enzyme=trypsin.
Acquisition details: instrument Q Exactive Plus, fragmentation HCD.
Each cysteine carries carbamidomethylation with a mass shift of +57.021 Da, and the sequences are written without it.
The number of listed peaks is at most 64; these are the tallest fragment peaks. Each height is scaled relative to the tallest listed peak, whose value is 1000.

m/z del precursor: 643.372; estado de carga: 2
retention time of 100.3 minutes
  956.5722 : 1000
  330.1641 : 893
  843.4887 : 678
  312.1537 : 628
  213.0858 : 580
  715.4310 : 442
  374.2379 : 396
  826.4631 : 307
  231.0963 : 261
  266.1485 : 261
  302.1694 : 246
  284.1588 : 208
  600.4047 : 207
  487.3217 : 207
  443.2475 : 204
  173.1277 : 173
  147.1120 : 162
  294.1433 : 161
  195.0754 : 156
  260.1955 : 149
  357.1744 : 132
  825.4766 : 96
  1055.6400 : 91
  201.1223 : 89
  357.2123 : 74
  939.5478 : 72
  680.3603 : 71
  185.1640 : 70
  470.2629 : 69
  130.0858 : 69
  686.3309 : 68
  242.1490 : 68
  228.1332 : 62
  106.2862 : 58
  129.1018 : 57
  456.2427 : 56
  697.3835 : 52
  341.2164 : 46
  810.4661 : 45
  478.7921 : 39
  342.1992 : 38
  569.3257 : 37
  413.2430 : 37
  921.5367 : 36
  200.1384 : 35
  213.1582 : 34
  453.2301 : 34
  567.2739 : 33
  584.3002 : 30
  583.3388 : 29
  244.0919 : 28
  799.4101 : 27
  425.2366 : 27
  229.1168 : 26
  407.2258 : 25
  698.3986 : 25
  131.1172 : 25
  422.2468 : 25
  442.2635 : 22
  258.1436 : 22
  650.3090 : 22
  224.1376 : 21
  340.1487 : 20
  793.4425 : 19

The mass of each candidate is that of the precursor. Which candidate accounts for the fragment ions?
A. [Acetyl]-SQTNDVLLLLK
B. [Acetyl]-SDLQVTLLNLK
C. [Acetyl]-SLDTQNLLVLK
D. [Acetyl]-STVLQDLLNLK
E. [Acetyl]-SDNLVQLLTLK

D.

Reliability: very high
Fragment assignments: y1-H2O = 129.1018, y1-NH3 = 130.0858, y1 = 147.1120, internal-TV-CO = 173.1277, internal-VL-CO = 185.1640, internal-LN-CO = 200.1384, internal-TV = 201.1223, b2-H2O = 213.0858, internal-VL = 213.1582, internal-LN = 228.1332, internal-DL = 229.1168, b2 = 231.0963, internal-LQ = 242.1490, internal-QD = 244.0919, y2 = 260.1955, a3 = 302.1694, b3-H2O = 312.1537, b3 = 330.1641, internal-VLQ = 341.2164, internal-DLL = 342.1992, internal-LQD = 357.1744, y3-NH3 = 357.2123, y3 = 374.2379, y7-H2O++ = 413.2430, y7++ = 422.2468, b4-H2O = 425.2366, internal-TVLQ = 442.2635, b4 = 443.2475, internal-VLQD = 456.2427, y8++ = 478.7921, y4 = 487.3217, y5 = 600.4047, b6 = 686.3309, y6-NH3 = 698.3986, y6 = 715.4310, b7 = 799.4101, y7-H2O = 825.4766, y7-NH3 = 826.4631, y7 = 843.4887, y8-NH3 = 939.5478, y8 = 956.5722, y9 = 1055.6400